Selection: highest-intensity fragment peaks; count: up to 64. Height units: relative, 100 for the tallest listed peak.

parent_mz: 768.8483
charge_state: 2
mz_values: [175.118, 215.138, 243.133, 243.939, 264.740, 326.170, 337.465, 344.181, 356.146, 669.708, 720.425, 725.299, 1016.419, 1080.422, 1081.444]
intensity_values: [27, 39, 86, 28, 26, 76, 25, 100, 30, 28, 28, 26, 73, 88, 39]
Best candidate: LETLPEEMGDM(+15.99)QK, 50%; LETLPEEM(+15.99)GDMQK, 35%
Taxon: Homo sapiens
Observed mass: 1535.682 Da
Peak annotations, assuming the first: 725.299 [y6]; 1080.422 [y9 +PEE]; 243.133 [b2 +LE]; 344.181 [b3 +T]; 326.170 [b3-H2O]; 215.138 [a2]; 356.146 [int PEE]

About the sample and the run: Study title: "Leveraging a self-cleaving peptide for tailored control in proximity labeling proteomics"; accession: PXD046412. Origin (species): Homo sapiens. The study tests a T2A self-cleaving peptide and a non-cleavable mutant as matched controls for TurboID proximity labeling, so that the protein of interest is present in both experimental and control setups. It is applied to find interactors of the glucocorticoid receptor and the SARS-CoV-2 nucleocapsid and NSP7 proteins in doxycycline-inducible human cells. The sample: material: cells; extract: streptavidin pull-down of biotinylated proteins. Proteolytic enzyme: trypsin. Instrument: Q Exactive HF. The peak lists were processed by MaxQuant, which moves fragments of known charge to their 1+ m/z.